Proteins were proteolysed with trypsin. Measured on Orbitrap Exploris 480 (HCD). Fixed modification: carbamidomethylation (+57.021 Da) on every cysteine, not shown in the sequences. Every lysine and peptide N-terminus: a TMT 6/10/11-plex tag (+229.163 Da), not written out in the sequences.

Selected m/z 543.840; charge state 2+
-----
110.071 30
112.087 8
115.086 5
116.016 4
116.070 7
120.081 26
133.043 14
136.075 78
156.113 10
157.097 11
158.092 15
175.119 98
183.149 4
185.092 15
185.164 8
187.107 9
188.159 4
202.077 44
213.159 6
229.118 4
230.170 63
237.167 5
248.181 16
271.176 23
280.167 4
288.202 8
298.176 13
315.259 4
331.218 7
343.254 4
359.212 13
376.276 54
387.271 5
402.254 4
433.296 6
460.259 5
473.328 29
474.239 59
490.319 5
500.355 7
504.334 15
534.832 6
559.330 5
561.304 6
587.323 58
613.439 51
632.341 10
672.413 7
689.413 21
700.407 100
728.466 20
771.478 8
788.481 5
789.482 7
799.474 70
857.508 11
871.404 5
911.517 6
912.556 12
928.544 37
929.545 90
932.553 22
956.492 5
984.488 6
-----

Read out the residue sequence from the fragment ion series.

The precursor is at m/z 543.840, its charge is 2+, and its neutral mass is 1085.665 Da.

y ladder as read from the C-terminus, with water plus a proton (19.018) as the base:
y1 175.119: +156.101 = R
y2 288.202: +113.083 = L/I
y3 387.271: +99.069 = V
y4 500.355: +113.084 = L/I
y5 613.439: +113.084 = L/I
y6 728.466: +115.027 = D
Delta (MH+ - last y): 358.21 = E with the terminal +229.16

The b ladder begins at 1.007 (a proton) and is read from the N-terminus:
b1 359.212: +358.205 = E with the terminal +229.16
b2 474.239: +115.027 = D
b3 587.323: +113.084 = L/I
b4 700.407: +113.084 = L/I
b5 799.474: +99.067 = V
b6 912.556: +113.082 = L/I
From the last b ion to the whole peptide (MH+ - H2O): 156.11 = R

Match = EDILVIR, mass (calc.) = 1085.665 Da. These steps cannot tell L from I.

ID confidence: secure
Identified fragments: {"175.12": "y1 +R", "288.20": "y2 +I", "387.27": "y3 +V", "500.36": "y4 +L", "613.44": "y5 +I", "728.47": "y6 +D", "359.21": "b1 +E", "474.24": "b2 +D", "587.32": "b3 +I", "700.41": "b4 +L", "799.47": "b5 +V", "912.56": "b6 +I", "158.09": "y1-NH3", "271.18": "y2-NH3", "331.22": "a1", "559.33": "a3", "672.41": "a4", "771.48": "a5", "534.83": "prec-H2O^2", "185.16": "internal LV-CO", "213.16": "internal LV", "229.12": "internal DI", "112.09": "immonium R-NH3", "230.17": "intact tag"}